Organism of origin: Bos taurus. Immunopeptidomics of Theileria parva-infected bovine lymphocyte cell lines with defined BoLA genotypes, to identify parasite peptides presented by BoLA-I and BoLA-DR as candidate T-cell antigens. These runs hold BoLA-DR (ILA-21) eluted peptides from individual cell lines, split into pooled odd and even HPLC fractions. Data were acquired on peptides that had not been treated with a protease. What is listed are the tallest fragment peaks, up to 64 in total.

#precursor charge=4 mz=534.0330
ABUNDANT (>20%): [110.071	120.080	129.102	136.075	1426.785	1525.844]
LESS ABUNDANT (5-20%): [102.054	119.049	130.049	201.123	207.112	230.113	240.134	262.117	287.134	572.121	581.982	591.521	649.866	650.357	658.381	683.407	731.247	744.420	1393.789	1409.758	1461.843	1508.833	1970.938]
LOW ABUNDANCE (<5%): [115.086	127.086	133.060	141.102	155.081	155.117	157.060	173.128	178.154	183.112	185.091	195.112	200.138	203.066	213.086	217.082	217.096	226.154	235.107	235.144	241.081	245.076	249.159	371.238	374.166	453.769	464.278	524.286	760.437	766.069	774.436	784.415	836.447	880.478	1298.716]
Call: KPAKYWKLDPAQVYASGPN (confidence 99%)
Modifications: none | Formula: C100H149N25O27 | Monoisotopic mass: 2132.1055 Da | Explained intensity: 35% | Protein: Transmembrane protein 222 (TMEM222, A0AAA9TR91) | Location: 102-120 | Organism: Bos taurus | Order taken from the database: K1-P2, A3-A11, Y14-A15
Fragment annotation: {"y1": 133.060, "Y immonium": 136.075, "y2-NH3": 213.086, "b2": 226.154, "y2": 230.113, "y3": 287.134, "y4": 374.166, "b11++": 649.866, "b14-NH3++": 836.447, "b15++": 880.478, "b11": 1298.716, "b12-NH3": 1409.758, "b12": 1426.785, "b13-NH3": 1508.833, "b13": 1525.844}